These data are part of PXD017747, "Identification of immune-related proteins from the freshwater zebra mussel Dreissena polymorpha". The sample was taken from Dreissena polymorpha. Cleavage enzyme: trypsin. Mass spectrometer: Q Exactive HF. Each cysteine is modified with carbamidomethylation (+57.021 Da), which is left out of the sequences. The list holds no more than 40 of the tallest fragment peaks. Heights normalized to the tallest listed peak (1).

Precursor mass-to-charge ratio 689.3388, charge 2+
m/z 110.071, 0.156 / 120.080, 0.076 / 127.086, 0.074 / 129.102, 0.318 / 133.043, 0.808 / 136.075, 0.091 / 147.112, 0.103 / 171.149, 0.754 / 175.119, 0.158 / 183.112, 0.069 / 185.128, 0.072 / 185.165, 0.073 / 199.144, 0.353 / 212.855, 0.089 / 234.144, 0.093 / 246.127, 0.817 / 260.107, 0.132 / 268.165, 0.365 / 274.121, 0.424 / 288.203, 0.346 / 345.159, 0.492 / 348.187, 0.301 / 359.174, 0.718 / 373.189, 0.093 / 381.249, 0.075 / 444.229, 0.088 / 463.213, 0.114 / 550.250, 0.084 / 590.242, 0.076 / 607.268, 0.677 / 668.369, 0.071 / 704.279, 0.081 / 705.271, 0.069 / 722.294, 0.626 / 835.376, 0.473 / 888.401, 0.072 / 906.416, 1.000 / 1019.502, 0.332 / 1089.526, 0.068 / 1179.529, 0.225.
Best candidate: VVCIAIDGSDNSK (prob. 99%)
Chemical formula: C56H96N16O22S | Monoisotopic mass: 1376.6606 Da | Mass error: +1.8 ppm | Bond coverage: 11 of 12 | Species: Dreissena polymorpha | Measured neutral mass: 1376.663 Da | Order not fixed by the main ion series: none
Peak assignments:
y1-H2O	129.102
imm(C(cam))	133.043
y1	147.112
a2	171.149
int IA	185.128
b2	199.144
y2	234.144
int CI-CO	246.127
int VC	260.107
int CI	274.121
int CIA	345.159
y3	348.187
b3	359.174
int VCI	373.189
int VCIA	444.229
y4	463.213
y5	550.250
y6-NH3	590.242
y6	607.268
y7-H2O	704.279
y7-NH3	705.271
y7	722.294
y8	835.376
y9-H2O	888.401
y9	906.416
y10	1019.502
y11	1179.529